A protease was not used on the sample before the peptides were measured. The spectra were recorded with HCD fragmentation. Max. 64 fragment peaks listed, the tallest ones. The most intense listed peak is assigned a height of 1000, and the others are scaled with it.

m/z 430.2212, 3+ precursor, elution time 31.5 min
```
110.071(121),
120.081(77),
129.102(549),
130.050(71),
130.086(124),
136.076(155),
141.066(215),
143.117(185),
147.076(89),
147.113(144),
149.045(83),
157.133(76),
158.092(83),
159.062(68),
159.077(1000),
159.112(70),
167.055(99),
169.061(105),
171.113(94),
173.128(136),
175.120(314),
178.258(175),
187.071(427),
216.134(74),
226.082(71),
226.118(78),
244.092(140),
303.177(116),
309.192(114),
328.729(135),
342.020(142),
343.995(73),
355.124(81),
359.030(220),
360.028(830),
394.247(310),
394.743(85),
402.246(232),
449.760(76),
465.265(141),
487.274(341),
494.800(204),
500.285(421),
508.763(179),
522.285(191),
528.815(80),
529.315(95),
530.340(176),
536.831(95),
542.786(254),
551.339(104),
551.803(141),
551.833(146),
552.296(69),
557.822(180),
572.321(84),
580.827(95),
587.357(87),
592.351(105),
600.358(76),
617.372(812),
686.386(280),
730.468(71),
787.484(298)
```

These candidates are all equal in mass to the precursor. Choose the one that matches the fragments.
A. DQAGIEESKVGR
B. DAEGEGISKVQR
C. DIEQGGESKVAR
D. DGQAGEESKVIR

Best fit: B
Matched b and y fragment ions: 2 for A, 12 for B, 1 for C and 1 for D.

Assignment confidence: 0.99
Fragment annotation: 143.12 = GI-CO internal; 158.09 = y1-NH3; 159.08 = a2; 169.06 = b2-H2O; 171.11 = GI internal; 175.12 = y1; 187.07 = b2; 216.13 = SK internal; 226.08 = GEG-H2O internal; 244.09 = GEG internal; 303.18 = y2; 309.19 = y5 2+; 355.12 = b4-H2O; 394.25 = y7 2+; 402.25 = y3; 449.76 = y8-H2O 2+; 487.27 = y9 2+; 530.34 = y4; 542.79 = y10-H2O 2+; 551.80 = y10 2+; 600.36 = y5-NH3; 617.37 = y5; 730.47 = y6; 787.48 = y7